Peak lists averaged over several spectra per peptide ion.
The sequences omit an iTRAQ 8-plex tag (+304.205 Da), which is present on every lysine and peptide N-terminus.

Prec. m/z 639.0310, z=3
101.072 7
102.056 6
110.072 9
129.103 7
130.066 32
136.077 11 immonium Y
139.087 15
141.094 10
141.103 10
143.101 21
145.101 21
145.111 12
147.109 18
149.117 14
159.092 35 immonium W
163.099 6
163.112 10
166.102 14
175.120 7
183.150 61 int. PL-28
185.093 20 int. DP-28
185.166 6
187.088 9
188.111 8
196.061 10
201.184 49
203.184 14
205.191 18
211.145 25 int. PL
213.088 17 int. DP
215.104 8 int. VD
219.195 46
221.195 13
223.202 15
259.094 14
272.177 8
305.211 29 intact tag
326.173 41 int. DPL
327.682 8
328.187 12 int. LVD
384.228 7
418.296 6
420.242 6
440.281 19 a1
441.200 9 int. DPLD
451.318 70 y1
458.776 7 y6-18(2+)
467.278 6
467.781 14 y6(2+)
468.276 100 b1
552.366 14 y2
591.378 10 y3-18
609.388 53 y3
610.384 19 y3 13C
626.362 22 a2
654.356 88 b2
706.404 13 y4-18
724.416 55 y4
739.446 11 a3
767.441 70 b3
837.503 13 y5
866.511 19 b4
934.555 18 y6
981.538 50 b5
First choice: YWLVDPLDGTK (secure)
Source protein: 3'(2'),5'-bisphosphate nucleotidase CysQ (cysQ, P22255); Order not shown by the fragments: none

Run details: Origin (species): Escherichia coli. Fragmentation used: HCD.